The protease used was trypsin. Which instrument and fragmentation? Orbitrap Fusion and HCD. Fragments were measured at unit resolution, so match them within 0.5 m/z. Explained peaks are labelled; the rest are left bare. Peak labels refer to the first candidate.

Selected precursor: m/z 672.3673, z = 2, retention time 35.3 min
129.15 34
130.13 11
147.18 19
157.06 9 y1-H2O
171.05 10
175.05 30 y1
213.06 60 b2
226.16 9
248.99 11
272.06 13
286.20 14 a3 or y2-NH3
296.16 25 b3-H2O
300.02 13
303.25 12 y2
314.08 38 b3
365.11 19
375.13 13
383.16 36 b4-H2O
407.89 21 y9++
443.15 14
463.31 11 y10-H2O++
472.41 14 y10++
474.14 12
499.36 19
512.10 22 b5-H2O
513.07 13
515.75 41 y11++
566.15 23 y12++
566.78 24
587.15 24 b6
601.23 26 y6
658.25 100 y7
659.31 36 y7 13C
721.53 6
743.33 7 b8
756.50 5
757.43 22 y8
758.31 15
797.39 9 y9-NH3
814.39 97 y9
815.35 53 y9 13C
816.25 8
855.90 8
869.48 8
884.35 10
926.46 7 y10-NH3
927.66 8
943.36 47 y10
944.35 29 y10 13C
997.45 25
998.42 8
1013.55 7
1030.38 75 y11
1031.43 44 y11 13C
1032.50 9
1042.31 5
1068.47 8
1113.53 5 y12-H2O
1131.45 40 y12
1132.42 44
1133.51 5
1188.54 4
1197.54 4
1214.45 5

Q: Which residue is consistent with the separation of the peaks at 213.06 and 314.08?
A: It works out to 101.02, which fits threonine (T) (residue mass 101.05).

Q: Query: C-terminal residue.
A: Residue: arginine (R).

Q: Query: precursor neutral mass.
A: Take the m/z, subtract 1.00728, multiply what remains by 2, and you get 1342.720 Da.

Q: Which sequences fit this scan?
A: [Acetyl]-AVTSEGVGGAGLKR (confident, 99%)

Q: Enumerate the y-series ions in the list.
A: y1, y2, y6, y7, y8, y9, y10, y11 and y12.

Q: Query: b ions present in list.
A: b2, b3, b6 and b8.

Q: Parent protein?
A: Prefoldin subunit 3 (vbp1.S, A0A1L8F2P2), residues 2 to 15; the same sequence is also encoded elsewhere (other genes: 1).

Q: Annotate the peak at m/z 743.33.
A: Assignment for m/z 743.33: b8, i.e. the first 8 residues (AVTSEGVG), charge 1+.